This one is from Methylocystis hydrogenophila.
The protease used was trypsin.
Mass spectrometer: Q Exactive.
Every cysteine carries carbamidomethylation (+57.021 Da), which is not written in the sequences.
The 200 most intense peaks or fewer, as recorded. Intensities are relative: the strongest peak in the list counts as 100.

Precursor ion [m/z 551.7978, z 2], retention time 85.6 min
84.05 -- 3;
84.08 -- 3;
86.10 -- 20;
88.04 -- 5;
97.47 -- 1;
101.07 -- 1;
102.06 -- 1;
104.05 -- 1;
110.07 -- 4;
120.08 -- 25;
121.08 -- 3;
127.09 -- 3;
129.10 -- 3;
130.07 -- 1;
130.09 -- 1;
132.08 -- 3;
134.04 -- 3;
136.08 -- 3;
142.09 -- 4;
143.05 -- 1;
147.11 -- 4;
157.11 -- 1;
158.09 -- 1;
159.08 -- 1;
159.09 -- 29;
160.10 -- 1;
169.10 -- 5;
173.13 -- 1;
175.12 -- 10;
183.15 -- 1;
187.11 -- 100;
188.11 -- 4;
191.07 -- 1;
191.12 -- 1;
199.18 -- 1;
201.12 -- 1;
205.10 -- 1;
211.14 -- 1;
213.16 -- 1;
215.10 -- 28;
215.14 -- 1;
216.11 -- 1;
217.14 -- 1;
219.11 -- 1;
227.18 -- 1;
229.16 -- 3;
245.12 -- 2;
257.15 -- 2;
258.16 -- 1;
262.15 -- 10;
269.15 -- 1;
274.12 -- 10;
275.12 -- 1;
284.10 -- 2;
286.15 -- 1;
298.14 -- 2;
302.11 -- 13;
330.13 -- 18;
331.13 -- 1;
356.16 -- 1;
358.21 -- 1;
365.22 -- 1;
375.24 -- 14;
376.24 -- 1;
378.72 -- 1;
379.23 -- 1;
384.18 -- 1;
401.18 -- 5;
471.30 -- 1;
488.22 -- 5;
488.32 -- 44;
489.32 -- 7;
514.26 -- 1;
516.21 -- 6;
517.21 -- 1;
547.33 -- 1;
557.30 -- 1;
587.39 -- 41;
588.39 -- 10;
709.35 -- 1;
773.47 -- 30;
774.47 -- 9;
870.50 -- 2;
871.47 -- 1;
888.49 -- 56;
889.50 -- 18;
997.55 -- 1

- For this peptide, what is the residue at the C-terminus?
  Arginine (R)

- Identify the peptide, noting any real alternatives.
  DVDWVLLSR, probability 0.99

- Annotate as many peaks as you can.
  * 86.10 = imm L/I
* 88.04 = a1
* 157.11 = y1-H2O
* 158.09 = y1-NH3
* 159.09 = imm W
* 160.10 = imm W 13C
* 173.13 = int LS-CO
* 175.12 = y1
* 187.11 = a2
* 188.11 = a2 13C
* 199.18 = int LL-CO
* 201.12 = int LS
* 213.16 = int VL
* 215.10 = b2
* 216.11 = b2 13C
* 227.18 = int LL
* 245.12 = y2-NH3
* 258.16 = int WV-CO
* 262.15 = y2
* 274.12 = int DW-CO
* 275.12 = int DW-CO 13C
* 286.15 = int WV
* 302.11 = int DW
* 330.13 = b3
* 331.13 = b3 13C
* 358.21 = y3-NH3
* 375.24 = y3
* 376.24 = y3 13C
* 378.72 = y6-NH3++
* 401.18 = int VDW
* 471.30 = y4-NH3
* 488.22 = a4
* 488.32 = y4
* 489.32 = y4 13C
* 514.26 = int DWVL
* 516.21 = b4
* 517.21 = b4 13C
* 587.39 = y5
* 588.39 = y5 13C
* 773.47 = y6
* 774.47 = y6 13C
* 871.47 = y7-NH3
* 888.49 = y7
* 889.50 = y7 13C

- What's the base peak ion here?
  The ion a2 accounts for m/z 187.11: the first 2 residues (DV), charge 1+, minus CO.